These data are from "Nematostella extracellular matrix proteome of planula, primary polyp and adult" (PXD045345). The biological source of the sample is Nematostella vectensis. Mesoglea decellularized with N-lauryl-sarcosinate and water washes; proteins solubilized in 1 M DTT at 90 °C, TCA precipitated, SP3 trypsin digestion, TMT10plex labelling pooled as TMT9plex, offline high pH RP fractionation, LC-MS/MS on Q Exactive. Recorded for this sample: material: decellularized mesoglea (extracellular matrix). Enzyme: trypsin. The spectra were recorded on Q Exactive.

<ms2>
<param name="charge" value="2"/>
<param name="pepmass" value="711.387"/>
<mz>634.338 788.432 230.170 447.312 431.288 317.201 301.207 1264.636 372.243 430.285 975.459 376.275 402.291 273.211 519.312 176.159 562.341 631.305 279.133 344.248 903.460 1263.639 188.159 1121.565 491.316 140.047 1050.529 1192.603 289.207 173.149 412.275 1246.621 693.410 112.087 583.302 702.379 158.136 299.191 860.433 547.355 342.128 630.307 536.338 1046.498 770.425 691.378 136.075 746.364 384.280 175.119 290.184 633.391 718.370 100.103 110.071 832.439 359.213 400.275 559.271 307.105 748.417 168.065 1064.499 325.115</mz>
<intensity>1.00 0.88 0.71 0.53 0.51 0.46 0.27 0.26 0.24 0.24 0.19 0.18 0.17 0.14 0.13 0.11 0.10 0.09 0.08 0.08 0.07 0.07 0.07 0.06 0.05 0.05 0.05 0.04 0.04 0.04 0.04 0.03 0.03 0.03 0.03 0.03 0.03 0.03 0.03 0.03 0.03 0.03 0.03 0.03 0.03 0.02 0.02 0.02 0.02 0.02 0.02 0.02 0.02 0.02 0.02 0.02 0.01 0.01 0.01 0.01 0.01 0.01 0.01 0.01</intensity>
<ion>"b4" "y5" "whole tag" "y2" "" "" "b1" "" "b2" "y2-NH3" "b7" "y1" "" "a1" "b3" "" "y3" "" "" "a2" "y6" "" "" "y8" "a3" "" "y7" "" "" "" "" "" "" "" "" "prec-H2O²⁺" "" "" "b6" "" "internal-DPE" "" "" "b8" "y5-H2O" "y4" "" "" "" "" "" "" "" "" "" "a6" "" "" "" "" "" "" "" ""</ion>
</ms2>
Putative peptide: [TMT6plex]-AAFDPEDAK[TMT6plex]
Confidence in the match: high
Elemental formula: C58[13C]8H102N12[15N]2O20; Matched intensity: 66%; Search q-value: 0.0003; Taxon: Nematostella vectensis; Residues the ladder does not order: none